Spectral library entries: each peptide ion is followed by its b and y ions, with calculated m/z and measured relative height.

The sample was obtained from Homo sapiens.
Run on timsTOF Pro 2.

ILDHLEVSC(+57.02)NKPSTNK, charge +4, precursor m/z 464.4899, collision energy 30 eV
225.121(5%) = y4++
362.203(36%) = y3
449.235(18%) = y4
474.732(36%) = y8++
479.261(62%) = b4
534.263(12%) = b9++
546.288(100%) = y5
591.285(19%) = b10++
592.345(27%) = b5
632.304(34%) = y11++
655.332(20%) = b11++
674.383(58%) = y6
688.846(30%) = y12++
721.388(37%) = b6
757.375(29%) = y13++
788.426(25%) = y7
814.888(51%) = y14++
820.456(37%) = b7
1035.489(30%) = y9
1263.600(24%) = y11

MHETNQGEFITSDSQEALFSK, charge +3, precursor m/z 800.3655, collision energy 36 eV
381.213(24%) = y3
537.719(100%) = b9++
556.267(49%) = y10++
736.867(45%) = y13++
801.388(56%) = y14++
927.362(46%) = b8
953.400(41%) = b17++
1074.431(9%) = b9
1111.527(22%) = y10
1187.515(47%) = b10
1288.563(37%) = b11
1325.658(27%) = y12

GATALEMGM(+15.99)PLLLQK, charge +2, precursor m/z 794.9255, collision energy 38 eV
275.171(71%) = y2
301.151(40%) = b4
388.255(57%) = y3
414.235(80%) = b5
501.340(65%) = y4
543.277(51%) = b6
614.424(51%) = y5
674.318(37%) = b7
711.476(100%) = y6
731.339(69%) = b8
858.512(38%) = y7
878.375(33%) = b9
915.533(54%) = y8
1046.574(26%) = y9
1175.616(69%) = y10
1201.596(29%) = b12
1288.700(36%) = y11

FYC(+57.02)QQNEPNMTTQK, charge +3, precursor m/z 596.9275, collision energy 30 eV
311.139(93%) = b2
376.219(75%) = y3
477.267(100%) = y4
599.228(82%) = b4
722.350(36%) = y6
727.287(48%) = b5
819.403(57%) = y7
841.330(81%) = b6
948.445(74%) = y8

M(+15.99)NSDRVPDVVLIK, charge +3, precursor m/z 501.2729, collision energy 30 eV
260.197(65%) = y2
373.281(53%) = y3
472.349(49%) = y4
515.735(73%) = b9++
571.418(49%) = y5
577.351(55%) = y10++
620.246(56%) = b5
620.867(100%) = y11++
677.888(62%) = y12++
686.445(50%) = y6
719.314(41%) = b6
783.497(31%) = y7
816.367(54%) = b7
931.394(31%) = b8
1030.462(26%) = b9
1129.531(54%) = b10
1242.615(36%) = b11

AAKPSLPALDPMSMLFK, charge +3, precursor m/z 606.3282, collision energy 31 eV
271.176(97%) = b3
294.181(64%) = y2
333.203(80%) = b7++
368.229(99%) = b4
427.219(83%) = y7++
455.261(83%) = b5
538.306(72%) = y4
568.345(69%) = b6
625.338(69%) = y5
736.435(49%) = b8
756.378(58%) = y6
849.519(46%) = b9
853.431(60%) = y7
968.458(100%) = y8

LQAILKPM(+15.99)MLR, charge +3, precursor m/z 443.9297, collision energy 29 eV
242.150(40%) = b2
419.243(38%) = y3
544.820(23%) = y9++
663.332(100%) = y5
791.427(37%) = y6
904.511(20%) = y7

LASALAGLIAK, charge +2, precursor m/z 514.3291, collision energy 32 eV
272.160(49%) = b3
331.234(31%) = y3
343.198(92%) = b4
444.318(56%) = y4
456.282(40%) = b5
501.340(90%) = y5
572.377(35%) = y6
584.340(61%) = b7
685.461(78%) = y7
697.424(43%) = b8
756.498(55%) = y8
843.530(100%) = y9
914.567(78%) = y10

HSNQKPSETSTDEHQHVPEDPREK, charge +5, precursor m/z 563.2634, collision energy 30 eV
265.158(100%) = y4++
432.257(38%) = y3
529.309(36%) = y4
595.295(35%) = b5
644.336(29%) = y5
870.432(41%) = y7
1060.978(34%) = y18++

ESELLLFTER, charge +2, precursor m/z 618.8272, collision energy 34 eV
346.124(23%) = b3
459.209(62%) = b4
552.278(42%) = y4
665.362(65%) = y5
685.377(80%) = b6
778.446(81%) = y6
891.530(69%) = y7
1020.572(100%) = y8

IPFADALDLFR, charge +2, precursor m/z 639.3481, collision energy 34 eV
358.213(100%) = b3
429.250(63%) = b4
435.271(59%) = y3
544.277(65%) = b5
615.314(60%) = b6
663.382(51%) = y5
734.420(70%) = y6
843.425(54%) = b8
849.446(80%) = y7
920.484(62%) = y8
1067.552(73%) = y9
1164.605(35%) = y10

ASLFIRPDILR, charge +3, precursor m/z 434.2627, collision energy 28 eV
385.238(19%) = y6++
401.287(23%) = y3
441.780(27%) = y7++
507.293(27%) = b9++
515.314(100%) = y8++
516.314(50%) = y4
571.856(76%) = y9++
613.367(35%) = y5
615.372(53%) = y10++
769.468(12%) = y6
1013.578(10%) = b9

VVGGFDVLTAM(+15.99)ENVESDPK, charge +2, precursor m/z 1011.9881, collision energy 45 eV
244.166(71%) = y2
359.193(76%) = y3
446.225(47%) = y4
575.267(100%) = y5
575.282(72%) = b6
674.336(52%) = y6
674.351(97%) = b7
787.435(60%) = b8
888.483(49%) = b9
1064.456(25%) = y9
1106.555(72%) = b11
1135.494(85%) = y10
1236.541(59%) = y11
1349.625(62%) = y12
1349.641(49%) = b13

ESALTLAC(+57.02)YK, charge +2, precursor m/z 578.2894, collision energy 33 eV
217.082(16%) = b2
288.119(31%) = b3
310.176(14%) = y2
401.203(10%) = b4
470.207(27%) = y3
502.251(12%) = b5
541.244(57%) = y4
654.328(61%) = y5
686.372(15%) = b7
755.376(100%) = y6
846.403(6%) = b8
868.460(37%) = y7
939.497(13%) = y8
1026.529(9%) = y9